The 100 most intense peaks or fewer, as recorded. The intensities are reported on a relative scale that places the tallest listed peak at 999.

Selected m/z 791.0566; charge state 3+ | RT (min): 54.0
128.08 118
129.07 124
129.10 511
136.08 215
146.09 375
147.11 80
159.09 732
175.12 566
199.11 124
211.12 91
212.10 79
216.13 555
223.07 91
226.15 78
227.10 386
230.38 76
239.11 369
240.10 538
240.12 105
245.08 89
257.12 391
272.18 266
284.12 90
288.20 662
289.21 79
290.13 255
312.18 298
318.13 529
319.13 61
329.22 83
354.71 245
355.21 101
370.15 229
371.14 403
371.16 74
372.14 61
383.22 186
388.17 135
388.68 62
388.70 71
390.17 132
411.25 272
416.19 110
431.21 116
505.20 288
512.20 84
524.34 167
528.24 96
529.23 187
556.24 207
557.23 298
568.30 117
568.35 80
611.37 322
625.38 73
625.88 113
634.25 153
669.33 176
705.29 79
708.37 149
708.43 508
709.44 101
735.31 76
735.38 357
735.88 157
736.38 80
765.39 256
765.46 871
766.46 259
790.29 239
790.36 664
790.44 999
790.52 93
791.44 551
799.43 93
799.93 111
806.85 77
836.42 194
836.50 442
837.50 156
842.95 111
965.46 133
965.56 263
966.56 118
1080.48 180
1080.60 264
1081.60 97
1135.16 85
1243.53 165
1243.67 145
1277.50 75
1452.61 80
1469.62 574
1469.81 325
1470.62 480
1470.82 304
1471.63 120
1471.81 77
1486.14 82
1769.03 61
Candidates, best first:
* QQMWISKPEYDEAGPSIVHR (strong)
Precursor error: +2.2 ppm
Bonds covered: 7 of 19
Source protein: Actin, gamma-enteric smooth muscle (ACTG2, P63267)
Organism: Homo sapiens
Precursor neutral mass: 2370.148 Da
Marked peaks:
immonium Y 136.08
immonium W 159.09
y1 175.12
b2-H2O 239.11
b2-NH3 240.10
b2-H2O 13C 240.12
b2 257.12
y2 312.18
int. ISK 329.22
y6²⁺ 354.71
y6²⁺ 13C 355.21
b3-H2O 370.15
b3-NH3 371.14
b3-H2O 13C 371.16
b3-NH3 13C 372.14
y7²⁺ 383.22
b3 388.17
int. PEY 390.17
y3 411.25
int. MWI 431.21

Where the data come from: This sample is of Homo sapiens origin. Experimental condition: clinical group: histologically normal; time: adult; material: colon; extract: SDS-PAGE gel protein fractionation; method: gel fractionation, LTQ Orbitrap Elite; fraction: 16. The technique used to fragment the peptides was HCD.